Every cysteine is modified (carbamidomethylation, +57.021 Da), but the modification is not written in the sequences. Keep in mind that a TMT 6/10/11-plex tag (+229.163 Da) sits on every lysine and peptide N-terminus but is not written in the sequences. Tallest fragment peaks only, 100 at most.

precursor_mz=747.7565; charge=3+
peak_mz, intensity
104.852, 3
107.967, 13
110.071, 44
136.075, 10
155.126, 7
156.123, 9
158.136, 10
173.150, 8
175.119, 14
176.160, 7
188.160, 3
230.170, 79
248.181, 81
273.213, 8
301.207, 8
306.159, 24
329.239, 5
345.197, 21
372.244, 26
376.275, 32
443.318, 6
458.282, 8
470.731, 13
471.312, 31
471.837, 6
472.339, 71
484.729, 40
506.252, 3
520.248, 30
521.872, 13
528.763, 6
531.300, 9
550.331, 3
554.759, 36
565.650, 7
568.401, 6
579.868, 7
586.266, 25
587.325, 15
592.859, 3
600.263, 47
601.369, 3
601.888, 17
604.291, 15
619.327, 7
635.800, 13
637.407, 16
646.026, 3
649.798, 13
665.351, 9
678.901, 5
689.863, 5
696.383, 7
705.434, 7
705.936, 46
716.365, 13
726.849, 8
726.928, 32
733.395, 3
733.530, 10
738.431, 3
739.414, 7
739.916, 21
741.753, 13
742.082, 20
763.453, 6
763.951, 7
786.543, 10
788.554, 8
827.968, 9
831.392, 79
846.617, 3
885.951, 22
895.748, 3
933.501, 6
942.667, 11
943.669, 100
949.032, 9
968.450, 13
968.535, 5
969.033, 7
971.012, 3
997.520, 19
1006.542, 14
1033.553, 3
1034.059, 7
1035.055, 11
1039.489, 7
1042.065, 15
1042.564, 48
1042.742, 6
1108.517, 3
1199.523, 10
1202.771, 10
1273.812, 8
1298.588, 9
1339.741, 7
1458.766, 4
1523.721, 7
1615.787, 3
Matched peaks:
110.071 → imm(H)
230.170 → whole tag
345.197 → b1
376.275 → y1
458.282 → b2
472.339 → y4(2+)
484.729 → b6(2+)
520.248 → b7(2+)
521.872 → y5(2+)
568.401 → int PLK
587.325 → b3
600.263 → b8(2+)
601.888 → y6(2+)
637.407 → y7(2+)
649.798 → b9(2+)
705.936 → y8(2+)
716.365 → b4
733.530 → y2
741.753 → prec-18(3+)
742.082 → prec-17(3+)
763.453 → y9(2+)
763.951 → y9(2+) 13C
827.968 → y10(2+)
831.392 → b5
846.617 → y3
933.501 → b12(2+)
943.669 → y4
949.032 → y12(2+)
968.450 → b6
1039.489 → b7
1042.742 → y5
1199.523 → b8
1202.771 → y6
1273.812 → y7
1298.588 → b9
Best hit: DLEEDHACVPLKK
Certainty: high
Alternative assignments: -
Molecular formula: C90[13C]12H168N21[15N]3O29S
Monoisotopic mass: 2240.2443 Da
Error: +1.5 ppm
Share of listed intensity explained: 52%
Bonds covered: 12 of 12
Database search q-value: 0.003
Stretches of unproven order: none

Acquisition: The sample originates from Eriocheir sinensis. The sample: material: androgenic gland. The peptides result from digestion with trypsin. Measured on Q Exactive HF (HCD).